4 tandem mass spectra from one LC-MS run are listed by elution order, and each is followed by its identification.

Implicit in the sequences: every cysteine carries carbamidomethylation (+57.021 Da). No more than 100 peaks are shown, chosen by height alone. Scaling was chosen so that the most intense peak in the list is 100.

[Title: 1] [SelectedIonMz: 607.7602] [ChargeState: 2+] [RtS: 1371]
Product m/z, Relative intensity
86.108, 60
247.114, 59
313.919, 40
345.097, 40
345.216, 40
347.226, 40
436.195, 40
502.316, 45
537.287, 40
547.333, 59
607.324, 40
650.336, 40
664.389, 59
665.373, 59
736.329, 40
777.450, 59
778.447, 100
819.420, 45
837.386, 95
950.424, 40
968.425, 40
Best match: VM(ox)MTNCDSIK
Confidence: fairly confident
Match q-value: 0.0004
Fragment ions: 247.114 (b2), 347.226 (y3), 736.329 (y6), 837.386 (y7), 950.424 (y8-H2O), 968.425 (y8)

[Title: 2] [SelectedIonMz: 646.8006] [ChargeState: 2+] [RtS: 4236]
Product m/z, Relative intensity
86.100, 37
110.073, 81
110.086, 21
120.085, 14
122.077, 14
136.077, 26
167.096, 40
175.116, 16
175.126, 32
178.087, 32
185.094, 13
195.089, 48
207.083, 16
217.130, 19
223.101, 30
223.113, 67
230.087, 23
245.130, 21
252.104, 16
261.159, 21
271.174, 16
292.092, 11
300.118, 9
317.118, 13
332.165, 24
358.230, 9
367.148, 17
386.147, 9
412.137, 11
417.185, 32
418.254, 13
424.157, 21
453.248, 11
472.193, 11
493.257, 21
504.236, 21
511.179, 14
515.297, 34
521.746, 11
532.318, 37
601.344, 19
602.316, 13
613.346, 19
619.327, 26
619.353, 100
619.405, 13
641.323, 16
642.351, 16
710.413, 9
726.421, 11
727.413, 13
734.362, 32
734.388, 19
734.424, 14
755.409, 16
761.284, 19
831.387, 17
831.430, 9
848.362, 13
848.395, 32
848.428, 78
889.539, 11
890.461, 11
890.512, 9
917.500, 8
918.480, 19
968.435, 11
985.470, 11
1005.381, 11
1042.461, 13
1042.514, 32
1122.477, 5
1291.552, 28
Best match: SYGHNDSPFLR
Confidence: confident
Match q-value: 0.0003
Fragment ions: 110.073 (H immonium), 136.077 (Y immonium), 175.116 (y1), 271.174 (y2-NH3), 300.118 (internal-DSP), 424.157 (internal-GHND), 472.193 (internal-YGHN), 515.297 (y4-NH3), 521.746 (y9^2), 532.318 (y4), 601.344 (y5-H2O), 602.316 (y5-NH3), 619.353 (y5), 734.388 (y6), 761.284 (b7), 831.387 (y7-NH3), 848.428 (y7), 985.470 (y8), 1042.514 (y9)

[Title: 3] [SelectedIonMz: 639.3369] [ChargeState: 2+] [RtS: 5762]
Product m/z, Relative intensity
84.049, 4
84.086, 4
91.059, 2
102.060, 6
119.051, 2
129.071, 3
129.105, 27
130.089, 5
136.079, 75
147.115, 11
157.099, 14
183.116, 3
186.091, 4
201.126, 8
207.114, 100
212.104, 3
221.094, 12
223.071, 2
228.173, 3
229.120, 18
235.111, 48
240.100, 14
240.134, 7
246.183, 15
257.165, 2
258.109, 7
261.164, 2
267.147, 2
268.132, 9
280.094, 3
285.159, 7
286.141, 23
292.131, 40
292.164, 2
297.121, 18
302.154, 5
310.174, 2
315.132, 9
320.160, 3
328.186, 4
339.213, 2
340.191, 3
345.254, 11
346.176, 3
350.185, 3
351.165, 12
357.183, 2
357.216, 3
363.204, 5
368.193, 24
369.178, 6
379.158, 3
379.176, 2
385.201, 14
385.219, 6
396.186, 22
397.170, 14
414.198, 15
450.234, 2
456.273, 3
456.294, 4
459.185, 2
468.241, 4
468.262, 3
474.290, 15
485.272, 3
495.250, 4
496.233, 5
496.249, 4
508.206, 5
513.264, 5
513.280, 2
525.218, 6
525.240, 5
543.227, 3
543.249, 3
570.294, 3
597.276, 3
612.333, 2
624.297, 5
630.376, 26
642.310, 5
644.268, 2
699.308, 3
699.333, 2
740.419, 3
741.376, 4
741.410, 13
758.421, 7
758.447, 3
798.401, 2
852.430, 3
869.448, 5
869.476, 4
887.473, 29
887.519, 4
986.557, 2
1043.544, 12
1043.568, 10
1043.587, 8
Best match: AYGVEQGVEVVK
Confidence: confident
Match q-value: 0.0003
Fragment ions: 129.105 (y1-H2O), 130.089 (y1-NH3), 136.079 (Y immonium), 147.115 (y1), 207.114 (a2), 228.173 (y2-H2O), 235.111 (b2), 246.183 (y2), 268.132 (internal-GVE-H2O), 285.159 (internal-QGV), 286.141 (internal-GVE), 292.131 (b3), 297.121 (internal-EQG-H2O), 315.132 (internal-EQG), 320.160 (internal-YGV), 328.186 (internal-VEV), 345.254 (y3), 414.198 (internal-GVEQ), 456.273 (y4-H2O), 474.290 (y4), 485.272 (y9-NH3^2), 513.280 (y10-H2O^2), 630.376 (y6), 740.419 (y7-H2O), 741.410 (y7-NH3), 758.447 (y7), 869.476 (y8-H2O), 887.473 (y8), 986.557 (y9), 1043.568 (y10)

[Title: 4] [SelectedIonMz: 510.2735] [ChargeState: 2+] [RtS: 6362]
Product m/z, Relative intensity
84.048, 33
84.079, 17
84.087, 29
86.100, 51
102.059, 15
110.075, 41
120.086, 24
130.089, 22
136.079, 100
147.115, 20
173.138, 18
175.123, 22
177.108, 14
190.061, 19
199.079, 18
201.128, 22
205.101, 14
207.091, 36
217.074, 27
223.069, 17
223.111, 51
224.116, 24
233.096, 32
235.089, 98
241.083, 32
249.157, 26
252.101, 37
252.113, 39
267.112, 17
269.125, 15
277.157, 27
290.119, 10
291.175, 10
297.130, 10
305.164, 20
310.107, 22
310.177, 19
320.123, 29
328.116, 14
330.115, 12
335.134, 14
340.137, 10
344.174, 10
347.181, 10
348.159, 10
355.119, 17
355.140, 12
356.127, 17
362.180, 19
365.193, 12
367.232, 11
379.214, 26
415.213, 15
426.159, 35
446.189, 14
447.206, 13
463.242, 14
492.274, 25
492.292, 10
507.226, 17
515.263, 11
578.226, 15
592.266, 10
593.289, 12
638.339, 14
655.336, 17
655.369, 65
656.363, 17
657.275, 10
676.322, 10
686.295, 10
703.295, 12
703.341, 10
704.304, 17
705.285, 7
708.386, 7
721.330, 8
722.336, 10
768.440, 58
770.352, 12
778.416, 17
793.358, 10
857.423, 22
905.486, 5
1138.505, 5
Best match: NHIYLGFR
Confidence: confident
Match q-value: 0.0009
Fragment ions: 252.113 (b2), 305.164 (y2-NH3), 347.181 (b3-H2O), 362.180 (y3-NH3), 365.193 (b3), 379.214 (y3), 492.292 (y4), 638.339 (y5-NH3), 655.369 (y5), 768.440 (y6), 905.486 (y7)

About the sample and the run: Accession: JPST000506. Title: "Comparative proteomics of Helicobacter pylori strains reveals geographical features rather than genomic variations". Experimental condition: organism: Helicobacter pylori. The sample was digested using trypsin.